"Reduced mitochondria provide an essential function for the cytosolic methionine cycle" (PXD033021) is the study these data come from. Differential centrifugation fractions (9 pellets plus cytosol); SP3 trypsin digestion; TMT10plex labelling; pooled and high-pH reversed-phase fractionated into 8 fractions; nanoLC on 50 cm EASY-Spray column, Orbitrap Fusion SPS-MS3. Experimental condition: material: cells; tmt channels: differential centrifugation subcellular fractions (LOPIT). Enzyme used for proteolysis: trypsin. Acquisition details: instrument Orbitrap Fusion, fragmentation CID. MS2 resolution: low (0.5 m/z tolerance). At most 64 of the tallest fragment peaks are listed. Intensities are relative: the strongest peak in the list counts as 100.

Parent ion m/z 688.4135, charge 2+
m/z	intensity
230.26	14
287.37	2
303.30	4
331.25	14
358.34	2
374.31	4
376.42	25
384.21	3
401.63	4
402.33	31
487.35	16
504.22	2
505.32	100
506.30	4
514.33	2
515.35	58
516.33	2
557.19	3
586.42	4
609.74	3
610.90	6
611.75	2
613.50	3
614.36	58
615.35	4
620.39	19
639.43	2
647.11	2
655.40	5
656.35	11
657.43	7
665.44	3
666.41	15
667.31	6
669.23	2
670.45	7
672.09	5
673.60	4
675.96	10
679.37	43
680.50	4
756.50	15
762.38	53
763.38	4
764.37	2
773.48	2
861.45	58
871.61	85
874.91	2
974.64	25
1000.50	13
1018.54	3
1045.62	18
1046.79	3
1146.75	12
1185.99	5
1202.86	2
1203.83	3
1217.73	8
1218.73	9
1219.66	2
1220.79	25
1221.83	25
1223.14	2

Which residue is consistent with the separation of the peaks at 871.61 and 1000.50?
Gap of 128.89 observed, consistent with residue mass 129.04 for glutamate (E).

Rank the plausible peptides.
  (+229.16)-TAIVAADEK(+229.16): 99%

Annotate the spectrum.
303.30	a1+
331.25	b1+
358.34	y1-H2O+
374.31	a2+
376.42	y1+
384.21	b2-H2O+
402.33	b2+
487.35	a3+ or y2-H2O+
505.32	y2+
506.30	y2+ iso1
515.35	b3+
516.33	b3+ iso1
586.42	a4+
614.36	b4+
615.35	b4+ iso1
620.39	y3+
679.37	parent-H2O++
756.50	b6+
762.38	y5+
763.38	y5+ iso1
861.45	y6+
871.61	b7+
974.64	y7+
1000.50	b8+
1045.62	y8+
1046.79	y8+ iso1

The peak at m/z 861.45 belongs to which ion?
m/z 861.45 is y6+: the last 6 residues (VAADEK), charge 1+.

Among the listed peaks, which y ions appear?
y1, y2, y3, y5, y6, y7 and y8.

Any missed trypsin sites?
None.